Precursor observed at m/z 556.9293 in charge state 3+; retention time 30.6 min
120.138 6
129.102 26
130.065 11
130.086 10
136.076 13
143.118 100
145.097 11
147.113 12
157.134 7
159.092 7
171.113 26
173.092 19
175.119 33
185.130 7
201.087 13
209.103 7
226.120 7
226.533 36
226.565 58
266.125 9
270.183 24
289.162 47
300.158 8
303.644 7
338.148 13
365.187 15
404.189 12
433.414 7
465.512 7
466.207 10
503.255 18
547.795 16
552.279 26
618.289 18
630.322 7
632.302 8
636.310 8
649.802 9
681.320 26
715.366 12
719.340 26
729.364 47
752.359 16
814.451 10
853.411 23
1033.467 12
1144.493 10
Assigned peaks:
- 143.118: a2
- 289.162: y2
- 175.119: y1
- 171.113: b2
- 719.340: y6
- 503.255: y4
- 618.289: y5
- 338.148: internal EAH
- 1033.467: y8
- 404.189: y3
- 466.207: internal EAHQ
- 1144.493: y9-NH3
- 649.802: y10^2
- 636.310: b6
- 300.158: b3
- 159.092: imm W
Top candidate: GIEAHQWQTDVDNR
Probability correct: 0.99
Alternative assignments: nothing close
PTMs: none
Formula: C70H105N23O25
Theoretical neutral mass: 1667.7652 Da
Precursor mass error: +0.5 ppm
Explained intensity: 42%
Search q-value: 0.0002
Measured neutral mass: 1667.766 Da
Order not shown by the fragments: G1-I2, H5-Q6, W7-Q8
Another precursor seems to contribute: LADKGETVTAEYVDR (3+), giving b2 185.130, y4 552.279, y5 681.320, b7 715.366, y6 752.359, y7 853.411

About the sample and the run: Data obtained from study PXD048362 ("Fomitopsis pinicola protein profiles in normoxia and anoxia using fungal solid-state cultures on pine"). Derived from Fomitopsis pinicola. Digestion enzyme: trypsin. Spectra were acquired on Orbitrap Exploris 480.